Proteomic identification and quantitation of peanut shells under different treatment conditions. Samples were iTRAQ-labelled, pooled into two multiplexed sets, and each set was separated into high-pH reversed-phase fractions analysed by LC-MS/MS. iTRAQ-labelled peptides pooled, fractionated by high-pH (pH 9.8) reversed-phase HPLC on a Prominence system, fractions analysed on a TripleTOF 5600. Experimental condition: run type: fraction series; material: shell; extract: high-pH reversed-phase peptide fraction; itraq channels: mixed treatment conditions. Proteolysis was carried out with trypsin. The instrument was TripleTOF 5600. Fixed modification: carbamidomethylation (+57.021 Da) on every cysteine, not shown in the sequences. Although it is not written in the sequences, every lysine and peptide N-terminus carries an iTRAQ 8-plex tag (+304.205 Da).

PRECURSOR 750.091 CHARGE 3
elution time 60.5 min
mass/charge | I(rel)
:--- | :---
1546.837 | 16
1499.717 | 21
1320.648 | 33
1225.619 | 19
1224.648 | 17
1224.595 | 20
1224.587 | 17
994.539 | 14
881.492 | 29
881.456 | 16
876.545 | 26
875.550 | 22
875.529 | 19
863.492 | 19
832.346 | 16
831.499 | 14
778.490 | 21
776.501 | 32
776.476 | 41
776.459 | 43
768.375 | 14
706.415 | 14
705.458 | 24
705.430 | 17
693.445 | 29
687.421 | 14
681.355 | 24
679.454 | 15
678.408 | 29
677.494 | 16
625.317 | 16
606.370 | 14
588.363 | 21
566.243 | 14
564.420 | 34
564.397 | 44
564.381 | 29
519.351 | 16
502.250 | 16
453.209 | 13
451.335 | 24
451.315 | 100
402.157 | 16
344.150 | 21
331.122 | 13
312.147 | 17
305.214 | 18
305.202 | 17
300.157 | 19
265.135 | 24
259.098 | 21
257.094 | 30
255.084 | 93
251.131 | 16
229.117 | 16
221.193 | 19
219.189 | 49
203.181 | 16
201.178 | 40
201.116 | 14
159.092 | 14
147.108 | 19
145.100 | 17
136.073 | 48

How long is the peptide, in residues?
15 amino acid residues.

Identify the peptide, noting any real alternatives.
SSAMSIIDDYLALLK, probability 0.99

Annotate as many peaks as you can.
136.073 imm Y
451.315 y1
564.397 y2
677.494 y3
681.355 b4
768.375 b5
881.456 b6
994.539 b7
1224.595 b9

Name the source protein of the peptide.
Protein-ribulosamine 3-kinase, chloroplastic (Ahy_A02g005181, A0A445E688), residues 316 to 330; number of other genes with the same peptide: 1.